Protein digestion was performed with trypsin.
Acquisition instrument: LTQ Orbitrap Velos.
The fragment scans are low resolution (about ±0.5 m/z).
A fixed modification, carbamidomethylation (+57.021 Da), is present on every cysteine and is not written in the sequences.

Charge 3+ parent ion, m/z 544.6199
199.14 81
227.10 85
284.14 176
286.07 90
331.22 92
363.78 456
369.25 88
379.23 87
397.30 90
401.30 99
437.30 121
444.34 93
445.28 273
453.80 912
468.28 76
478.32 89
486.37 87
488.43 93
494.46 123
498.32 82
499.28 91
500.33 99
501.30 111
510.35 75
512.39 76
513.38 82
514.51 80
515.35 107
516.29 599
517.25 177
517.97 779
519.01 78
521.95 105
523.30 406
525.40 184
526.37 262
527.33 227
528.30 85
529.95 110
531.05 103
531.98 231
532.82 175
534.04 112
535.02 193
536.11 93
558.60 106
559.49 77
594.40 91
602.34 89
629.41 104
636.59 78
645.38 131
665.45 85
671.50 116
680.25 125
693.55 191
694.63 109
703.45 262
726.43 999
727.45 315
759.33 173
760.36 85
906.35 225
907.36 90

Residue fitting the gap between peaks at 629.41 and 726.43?
A gap of 97.02 fits proline (P), residue mass 97.05.

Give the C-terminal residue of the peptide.
It is arginine (R).

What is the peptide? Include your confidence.
LIAM(ox)AENM(ox)PIDILR (prob. 0.99)

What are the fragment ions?
y3 at 401.30 | y5 at 629.41 | y6 at 726.43 | y6++ at 363.78 | y7++ at 437.30 | y8++ at 494.46 | y10++ at 594.40 | y12++ at 703.45 | b2 at 227.10 | b4 at 445.28 | b6 at 645.38 | b7 at 759.33 | b8 at 906.35 | b8++ at 453.80 | a2 at 199.14 | y4-H2O or b5-H2O at 498.32 | y4-NH3 or b5-NH3 at 499.28 | y4 or b5 at 516.29 | y6 isotope at 727.45 | b7 isotope at 760.36 | b8 isotope at 907.36

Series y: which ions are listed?
y3, y5, y6, y7, y8, y10 and y12.

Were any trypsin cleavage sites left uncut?
No missed cleavages.

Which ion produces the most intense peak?
m/z 726.43 represents y6, namely the last 6 residues (PIDILR), charge 1+.

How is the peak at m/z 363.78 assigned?
Ion y6++ is the peak at m/z 363.78: the last 6 residues (PIDILR), charge 2+.